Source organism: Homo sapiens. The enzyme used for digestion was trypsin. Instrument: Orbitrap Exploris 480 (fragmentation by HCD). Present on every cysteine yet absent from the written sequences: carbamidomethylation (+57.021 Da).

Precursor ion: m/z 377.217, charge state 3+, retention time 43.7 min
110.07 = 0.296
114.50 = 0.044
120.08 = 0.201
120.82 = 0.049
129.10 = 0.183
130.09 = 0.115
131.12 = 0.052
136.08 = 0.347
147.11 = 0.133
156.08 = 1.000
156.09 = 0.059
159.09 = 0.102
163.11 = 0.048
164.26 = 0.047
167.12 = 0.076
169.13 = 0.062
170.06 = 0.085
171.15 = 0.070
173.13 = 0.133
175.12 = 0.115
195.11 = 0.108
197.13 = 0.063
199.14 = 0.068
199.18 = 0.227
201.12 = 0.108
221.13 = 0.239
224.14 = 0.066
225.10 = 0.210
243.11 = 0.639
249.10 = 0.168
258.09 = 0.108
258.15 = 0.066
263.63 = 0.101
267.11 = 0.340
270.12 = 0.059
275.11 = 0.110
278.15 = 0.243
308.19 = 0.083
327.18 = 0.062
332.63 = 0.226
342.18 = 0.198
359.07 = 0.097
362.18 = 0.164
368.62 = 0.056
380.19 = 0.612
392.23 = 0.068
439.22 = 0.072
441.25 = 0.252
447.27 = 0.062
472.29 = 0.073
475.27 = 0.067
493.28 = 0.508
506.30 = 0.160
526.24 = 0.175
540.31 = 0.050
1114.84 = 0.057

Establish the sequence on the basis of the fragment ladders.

The neutral mass is 1128.629 Da for the 3+ precursor at m/z 377.217.

y series from the C-terminal end, starting value H2O + H+ (19.018):
y1 156.08: +137.06 = H
y2 243.11: +87.03 = S
y3 342.18: +99.07 = V
y4 441.25: +99.07 = V
y5 540.31: +99.06 = V
Delta (MH+ - last y): 589.33 = a stretch of undetermined residues

b ladder, read from the N-terminal end, beginning with a proton (1.007):
b2 267.11: +266.10 = possibly E + H
b3 380.19: +113.08 = L/I
b4 493.28: +113.09 = L/I

b 493.28 plus y 540.31 differs from the neutral mass plus two protons by 97.05 = P

Together the steps give {266.10}LLPVVVSH, with each open stretch written as its mass. Read L as L or I.

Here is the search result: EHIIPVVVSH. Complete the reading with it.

EH weighs 266.102, for the gap of 266.10.
Peptide mass: 1128.629 Da (calculated).

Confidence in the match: 0.99
Marked peaks: 110.07 -> immonium H | 156.08 -> y1 | 169.13 -> int(PV-CO) | 171.15 -> int(VV-CO) | 197.13 -> int(PV) | 199.14 -> int(VV) | 221.13 -> y4++ | 225.10 -> y2-H2O | 243.11 -> y2 | 249.10 -> b2-H2O | 267.11 -> b2 | 342.18 -> y3 | 362.18 -> b3-H2O | 380.19 -> b3 | 441.25 -> y4 | 475.27 -> b4-H2O | 493.28 -> b4 | 540.31 -> y5